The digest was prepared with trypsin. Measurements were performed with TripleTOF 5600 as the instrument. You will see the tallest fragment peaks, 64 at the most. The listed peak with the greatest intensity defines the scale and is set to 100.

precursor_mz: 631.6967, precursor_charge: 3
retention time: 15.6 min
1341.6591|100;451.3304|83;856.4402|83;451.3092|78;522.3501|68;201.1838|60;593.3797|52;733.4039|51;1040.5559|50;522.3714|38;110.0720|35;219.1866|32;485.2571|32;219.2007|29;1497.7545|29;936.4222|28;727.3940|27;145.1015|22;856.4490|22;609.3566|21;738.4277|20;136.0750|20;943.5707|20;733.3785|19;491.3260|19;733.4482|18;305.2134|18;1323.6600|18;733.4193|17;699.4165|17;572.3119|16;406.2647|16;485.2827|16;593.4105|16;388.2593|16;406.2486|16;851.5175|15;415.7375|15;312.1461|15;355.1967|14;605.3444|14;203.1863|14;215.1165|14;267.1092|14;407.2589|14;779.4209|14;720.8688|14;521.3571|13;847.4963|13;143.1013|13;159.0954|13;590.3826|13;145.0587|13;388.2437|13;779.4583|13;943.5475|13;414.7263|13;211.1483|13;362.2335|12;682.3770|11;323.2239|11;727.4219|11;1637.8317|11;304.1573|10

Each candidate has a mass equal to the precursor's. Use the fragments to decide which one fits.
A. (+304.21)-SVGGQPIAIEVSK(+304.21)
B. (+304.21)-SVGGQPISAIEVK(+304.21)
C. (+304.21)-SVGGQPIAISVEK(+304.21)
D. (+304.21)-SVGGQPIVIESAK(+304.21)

Candidate D. b and y ions matched: 5 for A, 5 for B, 5 for C and 8 for D.

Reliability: firm, 99%
Peak labels: y1 +K(+304.21) = 451.3092; y2 +A = 522.3501; y4 +ES = 738.4277; y5 +I = 851.5175; b2 +(+304.21)-SV = 491.3260; b4 +GG = 605.3444; b5 +Q = 733.4193; b7 +PI = 943.5475; cleaved tag = 305.2134
Another precursor seems to contribute: (+304.21)-TPSHELAWDVGTGSGQAAK(+304.21) (4+, m/z 630.82): b4 = 727.3940; b5 = 856.4402; b7 = 1040.5559; b9 = 1341.6591; b11 = 1497.7545